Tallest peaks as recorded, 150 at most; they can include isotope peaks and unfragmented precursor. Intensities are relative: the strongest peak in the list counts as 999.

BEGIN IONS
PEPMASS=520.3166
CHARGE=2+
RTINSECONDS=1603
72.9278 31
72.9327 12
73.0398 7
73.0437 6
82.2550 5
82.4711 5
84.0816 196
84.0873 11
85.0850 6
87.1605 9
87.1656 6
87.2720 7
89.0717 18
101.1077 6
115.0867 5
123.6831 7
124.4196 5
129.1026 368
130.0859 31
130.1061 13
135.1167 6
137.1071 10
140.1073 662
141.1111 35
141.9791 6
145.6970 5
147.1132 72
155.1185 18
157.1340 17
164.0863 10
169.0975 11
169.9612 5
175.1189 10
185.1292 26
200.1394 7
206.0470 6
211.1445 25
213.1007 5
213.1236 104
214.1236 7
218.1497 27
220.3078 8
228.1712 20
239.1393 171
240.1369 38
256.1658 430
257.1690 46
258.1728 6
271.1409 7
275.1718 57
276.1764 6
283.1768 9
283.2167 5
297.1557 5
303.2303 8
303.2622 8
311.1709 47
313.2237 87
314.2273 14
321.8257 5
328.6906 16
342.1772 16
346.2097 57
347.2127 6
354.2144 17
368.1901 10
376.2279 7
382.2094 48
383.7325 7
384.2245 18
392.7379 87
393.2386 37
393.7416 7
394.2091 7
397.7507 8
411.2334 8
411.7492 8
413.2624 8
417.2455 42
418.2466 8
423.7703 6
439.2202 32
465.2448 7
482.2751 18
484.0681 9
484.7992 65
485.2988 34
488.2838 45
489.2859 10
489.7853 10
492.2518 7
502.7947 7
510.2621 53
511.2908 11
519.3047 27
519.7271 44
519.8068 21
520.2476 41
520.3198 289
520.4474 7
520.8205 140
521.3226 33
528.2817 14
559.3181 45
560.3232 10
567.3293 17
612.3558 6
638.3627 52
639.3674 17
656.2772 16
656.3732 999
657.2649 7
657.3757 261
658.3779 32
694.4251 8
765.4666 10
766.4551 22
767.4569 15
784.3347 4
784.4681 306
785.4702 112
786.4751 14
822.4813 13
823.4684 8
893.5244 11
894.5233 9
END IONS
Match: AK[+56.0262]KPAAAAGAK
ID confidence: very likely, 90%
Molecular formula: C46H82N14O13; Monoisotopic mass: 1038.6186 Da; Precursor error: +0.1 ppm; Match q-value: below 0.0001; Neutral mass: 1038.619 Da; Stretches of unproven order: none
Peak identities: 84.08 imm(K-NH3) | 85.09 imm(K-NH3) isotope | 101.11 imm(K) | 129.10 y1-H2O | 130.09 y1-NH3 | 130.11 y1-H2O isotope | 147.11 y1 | 169.10 PA internal | 200.14 y2-H2O | 218.15 y2 | 228.17 a2 | 239.14 b2-NH3 | 240.14 PAA internal | 256.17 b2 | 257.17 b2 isotope | 258.17 b2 2nd isotope | 271.14 AAAG internal | 275.17 y3 | 276.18 y3 isotope | 311.17 PAAA internal | 313.22 K[+56.0262]K internal | 314.23 K[+56.0262]K internal isotope | 328.69 y8 2+ | 346.21 y4 | 347.21 y4 isotope | 382.21 PAAAA internal | 384.22 y9-NH3 2+ | 392.74 y9 2+ | 393.24 y9 2+ isotope | 393.74 y9 2+ 2nd isotope | 411.75 b9 2+ | 417.25 y5 | 418.25 y5 isotope | 484.80 y10 2+ | 485.30 y10 2+ isotope | 488.28 y6 | 489.29 y6 isotope | 520.32 p 2+ | 520.82 p 2+ isotope | 521.32 p 2+ 2nd isotope | 559.32 y7 | 560.32 y7 isotope | 656.37 y8 | 657.38 y8 isotope | 658.38 y8 2nd isotope | 694.43 b7 | 765.47 b8 | 784.47 y9 | 785.47 y9 isotope | 786.48 y9 2nd isotope | 822.48 b9 | 893.52 b10 | 894.52 b10 isotope

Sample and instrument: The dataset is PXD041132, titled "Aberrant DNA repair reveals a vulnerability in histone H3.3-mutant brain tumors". Sampled organism(s): Homo sapiens. The proteins were cleaved with trypsin. How were the spectra acquired? On Q Exactive HF, using HCD.